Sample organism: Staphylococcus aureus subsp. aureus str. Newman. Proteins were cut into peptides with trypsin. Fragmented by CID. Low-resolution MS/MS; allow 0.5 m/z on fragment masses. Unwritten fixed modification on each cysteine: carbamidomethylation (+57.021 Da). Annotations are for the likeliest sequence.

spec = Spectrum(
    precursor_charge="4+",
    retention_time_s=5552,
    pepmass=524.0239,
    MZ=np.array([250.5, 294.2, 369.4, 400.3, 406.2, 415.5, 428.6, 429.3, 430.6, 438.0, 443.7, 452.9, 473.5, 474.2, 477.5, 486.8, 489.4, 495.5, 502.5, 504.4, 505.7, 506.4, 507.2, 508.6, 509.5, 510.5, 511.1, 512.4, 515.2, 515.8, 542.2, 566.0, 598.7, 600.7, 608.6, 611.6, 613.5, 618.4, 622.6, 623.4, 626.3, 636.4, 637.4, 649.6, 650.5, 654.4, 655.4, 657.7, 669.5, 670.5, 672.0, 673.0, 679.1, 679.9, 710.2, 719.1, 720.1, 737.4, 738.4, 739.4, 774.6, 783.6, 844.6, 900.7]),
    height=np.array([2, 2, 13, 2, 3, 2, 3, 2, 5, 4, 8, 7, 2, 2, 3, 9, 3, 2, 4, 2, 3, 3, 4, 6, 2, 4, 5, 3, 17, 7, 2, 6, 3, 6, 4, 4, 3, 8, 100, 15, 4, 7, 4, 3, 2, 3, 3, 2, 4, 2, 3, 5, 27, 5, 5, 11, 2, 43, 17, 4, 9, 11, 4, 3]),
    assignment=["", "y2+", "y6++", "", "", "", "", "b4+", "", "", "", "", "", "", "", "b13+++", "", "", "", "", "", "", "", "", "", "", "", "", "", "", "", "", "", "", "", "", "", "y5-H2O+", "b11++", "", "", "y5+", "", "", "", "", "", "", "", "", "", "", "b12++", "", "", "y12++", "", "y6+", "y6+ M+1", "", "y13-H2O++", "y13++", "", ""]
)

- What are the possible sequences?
  AKNDVEETKDIITDNLFK [high, 99%]